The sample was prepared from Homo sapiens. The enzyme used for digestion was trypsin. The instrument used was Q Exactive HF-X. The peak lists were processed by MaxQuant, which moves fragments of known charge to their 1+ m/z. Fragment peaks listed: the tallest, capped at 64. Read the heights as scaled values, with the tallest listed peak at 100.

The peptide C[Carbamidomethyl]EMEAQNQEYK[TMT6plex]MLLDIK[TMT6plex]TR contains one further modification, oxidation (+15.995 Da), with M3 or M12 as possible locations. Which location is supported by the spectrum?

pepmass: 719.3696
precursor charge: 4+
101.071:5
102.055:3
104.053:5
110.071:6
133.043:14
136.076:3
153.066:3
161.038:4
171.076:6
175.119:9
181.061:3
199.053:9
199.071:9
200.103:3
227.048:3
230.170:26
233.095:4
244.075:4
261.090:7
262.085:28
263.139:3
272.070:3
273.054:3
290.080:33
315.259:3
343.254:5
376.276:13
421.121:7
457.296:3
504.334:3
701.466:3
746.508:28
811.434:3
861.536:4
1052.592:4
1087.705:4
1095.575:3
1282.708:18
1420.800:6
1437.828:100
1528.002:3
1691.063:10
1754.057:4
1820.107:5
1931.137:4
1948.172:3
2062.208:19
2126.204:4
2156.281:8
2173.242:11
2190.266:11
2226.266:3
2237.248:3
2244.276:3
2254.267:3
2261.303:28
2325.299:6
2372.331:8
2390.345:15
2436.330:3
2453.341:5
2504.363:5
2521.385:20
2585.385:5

b(3) at 421.121, y(13) at 2126.204 and y(15) at 2325.299 can be matched with the modification on M12, but not with it on M3. Answer: M12 (C[Carbamidomethyl]EMEAQNQEYK[TMT6plex]M[Oxidation]LLDIK[TMT6plex]TR).

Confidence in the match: 0.99
What each peak is: imm(Q) (101.071); imm(E) (102.055); imm(M) (104.053); a(1) (133.043); imm(Y) (136.076); y(1) (175.119); intact tag (230.170); a(2) (262.085); b(2)-H2O (272.070); b(2) (290.080); b(3) (421.121); y(4) (746.508); y(5) (861.536); y(7) (1087.705); y(9)-CH4SO (1528.002); y(10)-CH4SO (1691.063); y(11)-CH4SO (1820.107); y(12)-CH4SO (1948.172); y(13)-CH4SO (2062.208); y(13) (2126.204); y(14)-CH4SO (2190.266); y(14)-NH3 (2237.248); y(14) (2254.267); y(15)-CH4SO (2261.303); y(15) (2325.299); y(16)-CH4SO (2390.345); y(16)-H2O (2436.330); y(17)-CH4SO (2521.385); y(17) (2585.385)